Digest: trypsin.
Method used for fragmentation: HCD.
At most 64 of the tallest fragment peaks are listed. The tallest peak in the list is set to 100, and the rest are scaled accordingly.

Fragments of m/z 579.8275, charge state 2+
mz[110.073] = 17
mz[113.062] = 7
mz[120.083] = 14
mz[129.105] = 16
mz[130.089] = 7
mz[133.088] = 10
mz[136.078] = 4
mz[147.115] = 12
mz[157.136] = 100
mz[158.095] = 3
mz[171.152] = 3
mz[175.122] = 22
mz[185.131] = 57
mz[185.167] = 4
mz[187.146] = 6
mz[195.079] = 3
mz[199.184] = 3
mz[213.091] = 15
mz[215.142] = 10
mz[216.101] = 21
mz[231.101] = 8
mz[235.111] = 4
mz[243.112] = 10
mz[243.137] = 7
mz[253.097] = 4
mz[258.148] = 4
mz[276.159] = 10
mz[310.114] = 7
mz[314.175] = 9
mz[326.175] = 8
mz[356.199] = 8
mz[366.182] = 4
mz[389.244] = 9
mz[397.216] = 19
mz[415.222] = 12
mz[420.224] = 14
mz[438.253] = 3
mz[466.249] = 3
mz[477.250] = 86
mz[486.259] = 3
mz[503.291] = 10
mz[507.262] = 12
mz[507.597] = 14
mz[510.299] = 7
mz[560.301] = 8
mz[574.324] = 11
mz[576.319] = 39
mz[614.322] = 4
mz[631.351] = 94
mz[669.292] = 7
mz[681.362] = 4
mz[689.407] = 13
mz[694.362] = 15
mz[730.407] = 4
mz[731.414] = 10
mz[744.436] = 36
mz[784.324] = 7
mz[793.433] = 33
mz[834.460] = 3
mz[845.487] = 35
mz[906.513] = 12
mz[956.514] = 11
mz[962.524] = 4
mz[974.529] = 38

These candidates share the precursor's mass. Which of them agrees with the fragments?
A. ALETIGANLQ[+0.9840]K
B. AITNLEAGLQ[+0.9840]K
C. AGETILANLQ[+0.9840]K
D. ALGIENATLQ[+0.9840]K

A
Matched b and y ion counts: 12 for A, 5 for B, 5 for C and 5 for D.

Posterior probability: 0.99
Annotation: {"129.105": "y1-H2O", "130.089": "y1-NH3", "147.115": "y1", "157.136": "a2", "185.131": "b2", "187.146": "internal TI-CO", "213.091": "internal ET-H2O", "215.142": "internal TI", "231.101": "internal ET", "243.112": "internal GAN", "243.137": "internal LE", "258.148": "y2-H2O", "276.159": "y2", "314.175": "b3", "356.199": "internal IGAN", "389.244": "y3", "397.216": "b4-H2O", "415.222": "b4", "486.259": "y4-NH3", "503.291": "y4", "510.299": "b5-H2O", "574.324": "y5", "614.322": "y6-NH3", "631.351": "y6", "744.436": "y7", "845.487": "y8", "956.514": "y9-H2O", "974.529": "y9"}